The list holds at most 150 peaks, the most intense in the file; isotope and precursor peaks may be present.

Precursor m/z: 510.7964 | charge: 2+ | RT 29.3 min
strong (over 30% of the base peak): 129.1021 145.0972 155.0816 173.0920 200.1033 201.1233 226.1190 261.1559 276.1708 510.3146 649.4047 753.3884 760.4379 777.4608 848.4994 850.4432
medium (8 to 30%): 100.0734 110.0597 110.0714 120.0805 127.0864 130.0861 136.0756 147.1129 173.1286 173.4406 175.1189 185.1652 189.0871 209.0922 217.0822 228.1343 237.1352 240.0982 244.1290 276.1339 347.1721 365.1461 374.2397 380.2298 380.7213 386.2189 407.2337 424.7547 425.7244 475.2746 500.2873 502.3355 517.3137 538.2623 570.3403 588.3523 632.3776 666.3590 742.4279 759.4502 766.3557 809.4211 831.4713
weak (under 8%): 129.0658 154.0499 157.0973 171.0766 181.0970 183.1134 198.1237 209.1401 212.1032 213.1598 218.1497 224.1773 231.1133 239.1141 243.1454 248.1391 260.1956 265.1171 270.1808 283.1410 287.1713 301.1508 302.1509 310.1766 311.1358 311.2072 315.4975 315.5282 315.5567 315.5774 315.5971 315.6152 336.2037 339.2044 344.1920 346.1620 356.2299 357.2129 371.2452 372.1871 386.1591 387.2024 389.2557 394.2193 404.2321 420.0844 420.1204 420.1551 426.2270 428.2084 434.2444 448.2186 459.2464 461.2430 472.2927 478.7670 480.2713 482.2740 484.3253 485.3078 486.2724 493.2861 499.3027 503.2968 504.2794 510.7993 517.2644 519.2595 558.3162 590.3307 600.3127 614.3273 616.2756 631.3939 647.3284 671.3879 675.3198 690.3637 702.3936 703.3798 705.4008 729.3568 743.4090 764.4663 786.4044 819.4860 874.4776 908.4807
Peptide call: ATAQFKINK (confidence 0.99)
Elemental formula: C46H77N13O13
Precursor mass error: +1.8 ppm
Bonds covered: 8 of 8
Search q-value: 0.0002
Source protein: Kinetochore protein Nuf2 (NUF2, Q9BZD4)
Assigned peaks:
imm(F) 120.0805
y1-18 129.1021
y1-17 130.0861
a2 145.0972
y1 147.1129
b2-18 155.0816
b2 173.0920
AQ internal 200.1033
b3-18 226.1190
IN internal 228.1343
y2-18 243.1454
b3 244.1290
QF-28 internal 248.1391
y2 261.1559
QF internal 276.1339
FK internal 276.1708
TAQ-18 internal 283.1410
TAQ internal 301.1508
a4 344.1920
AQF internal 347.1721
y3-18 356.2299
y3-17 357.2129
b4 372.1871
y3 374.2397
b7^2 380.7213
FKI internal 389.2557
QFK internal 404.2321
y7^2 424.7547
TAQF internal 448.2186
y8^2 475.2746
y4-18 484.3253
y4-17 485.3078
y4 502.3355
FKIN internal 503.2968
p^2 510.7993
QFKI internal 517.3137
b5 519.2595
y5-17 632.3776
y5 649.4047
b7-18 742.4279
b7-17 743.4090
b7 760.4379
y6 777.4608
y7-17 831.4713
y7 848.4994
b8 874.4776

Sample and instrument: The biological material was derived from Homo sapiens. Take into account that no protease digestion was applied to these peptides. Run on Orbitrap Fusion.